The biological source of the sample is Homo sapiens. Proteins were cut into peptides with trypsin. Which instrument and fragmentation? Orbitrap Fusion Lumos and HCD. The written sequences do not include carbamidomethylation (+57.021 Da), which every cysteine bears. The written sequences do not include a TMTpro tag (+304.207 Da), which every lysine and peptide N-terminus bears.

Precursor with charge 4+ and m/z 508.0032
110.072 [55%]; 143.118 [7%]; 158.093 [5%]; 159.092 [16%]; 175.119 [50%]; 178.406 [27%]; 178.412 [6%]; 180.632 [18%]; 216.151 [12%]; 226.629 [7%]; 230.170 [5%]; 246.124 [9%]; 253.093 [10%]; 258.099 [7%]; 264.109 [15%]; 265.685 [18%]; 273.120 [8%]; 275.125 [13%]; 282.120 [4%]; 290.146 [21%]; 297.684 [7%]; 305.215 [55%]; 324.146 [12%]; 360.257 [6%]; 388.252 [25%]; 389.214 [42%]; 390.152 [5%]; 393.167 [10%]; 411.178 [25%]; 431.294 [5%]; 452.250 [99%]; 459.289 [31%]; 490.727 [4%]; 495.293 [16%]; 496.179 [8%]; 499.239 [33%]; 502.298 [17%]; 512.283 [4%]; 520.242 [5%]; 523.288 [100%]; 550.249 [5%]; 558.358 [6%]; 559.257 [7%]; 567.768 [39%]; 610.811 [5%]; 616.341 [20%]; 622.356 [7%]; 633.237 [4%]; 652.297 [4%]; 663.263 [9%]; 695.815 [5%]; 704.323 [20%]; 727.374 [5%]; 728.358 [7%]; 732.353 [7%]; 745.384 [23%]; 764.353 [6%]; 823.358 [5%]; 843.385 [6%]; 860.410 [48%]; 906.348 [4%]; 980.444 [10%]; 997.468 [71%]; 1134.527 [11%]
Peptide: M[Oxidation]AVSWHHDENLVDR (very high, 99%)
Chemical formula: C81[13C]7H134N24[15N]2O27S | Precursor error: +1.4 ppm | Explained intensity: 80% | Backbone bonds with an ion: 12 of 13 | Source protein: Alpha-ketoglutarate-dependent dioxygenase FTO (FTO, Q9C0B1) | Organism: Homo sapiens | Measured neutral mass: 2027.984 Da
Interpreted peaks:
b2 523.288
b1 452.250
y8 997.468
H immonium 110.072
whole tag 305.215
y1 175.119
y7 860.410
y3 389.214
y9(2+) 567.768
y8(2+) 499.239
b2-CH4SO 459.289
internal SWH 411.178
y6 745.384
y2 290.146
y5 616.341
y11(2+) 704.323
y4 502.298
W immonium 159.092
a2 495.293
internal HH 275.125
internal WH 324.146
y9 1134.527
y8-NH3 980.444
internal SWH-H2O 393.167
internal HD 253.093
internal HDEN 496.179
y2-NH3 273.120
b3 622.356
y6-NH3 728.358
y9-NH3(2+) 559.257
b3-CH4SO 558.358
b10(2+) 764.353
y7-NH3 843.385
y1-NH3 158.093
y6-H2O 727.374
internal HHD 390.152
y11-NH3(2+) 695.815
y10-NH3(2+) 652.297
y8-NH3(2+) 490.727